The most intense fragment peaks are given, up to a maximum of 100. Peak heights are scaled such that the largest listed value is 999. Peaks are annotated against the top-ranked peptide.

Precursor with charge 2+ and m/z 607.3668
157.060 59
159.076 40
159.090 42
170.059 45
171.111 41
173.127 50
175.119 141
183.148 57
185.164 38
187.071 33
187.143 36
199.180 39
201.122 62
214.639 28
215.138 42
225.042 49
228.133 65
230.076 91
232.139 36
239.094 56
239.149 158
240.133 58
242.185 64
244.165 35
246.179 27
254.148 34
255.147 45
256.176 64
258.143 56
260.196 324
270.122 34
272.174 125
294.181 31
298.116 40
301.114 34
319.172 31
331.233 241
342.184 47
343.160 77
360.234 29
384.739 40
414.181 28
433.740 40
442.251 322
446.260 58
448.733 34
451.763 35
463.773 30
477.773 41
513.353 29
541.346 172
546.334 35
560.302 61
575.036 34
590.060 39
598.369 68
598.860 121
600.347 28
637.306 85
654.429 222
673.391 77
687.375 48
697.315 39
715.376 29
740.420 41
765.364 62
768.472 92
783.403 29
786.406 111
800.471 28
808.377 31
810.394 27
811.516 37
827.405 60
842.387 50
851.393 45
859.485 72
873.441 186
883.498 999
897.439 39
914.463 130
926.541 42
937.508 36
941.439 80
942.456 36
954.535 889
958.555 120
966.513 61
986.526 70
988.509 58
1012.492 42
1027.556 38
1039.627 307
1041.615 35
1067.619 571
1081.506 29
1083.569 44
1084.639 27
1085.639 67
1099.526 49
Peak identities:
y2	260.196
y3	331.233
y4	446.260
y5	560.302
y6	673.391
y8	859.485
y9	958.555
b2	256.176
b5	541.346
b6	654.429
b7	768.472
b7++	384.739
b8	883.498
b8++	442.251
b9	954.535
b9++	477.773
b10	1067.619
y2-H2O	242.185
b2-NH3	239.149
b8-NH3++	433.740
b9-NH3	937.508
a5	513.353
a9	926.541
a10	1039.627
int(DA-CO)	159.076
int(DA)	187.071
int(LN)	228.133
int(ND)	230.076
int(NDA)	301.114
int(LND)	343.160
Leading candidate: VRVSVLNDALK 99%
Mods: none
Formula: C53H96N16O16
Error: +0.0 ppm
Intensity explained: 60%
Bond coverage: 8 of 10
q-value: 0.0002
From protein: Small ribosomal subunit protein uS8c (LOC104246267, A0A1U7YEG5)
Position in protein: 2-12
Precursor neutral mass: 1212.719 Da
Order not shown by the fragments: V1-R2, S4-V5

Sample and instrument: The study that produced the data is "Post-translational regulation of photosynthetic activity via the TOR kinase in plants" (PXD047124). Sample species: Nicotiana benthamiana. Recorded for this sample: material: leaf; treatment: AZD-8055 (TOR inhibitor); dose: 10 µM. Proteins were cut into peptides with trypsin. Fragmentation was carried out by HCD, with Q Exactive as the instrument.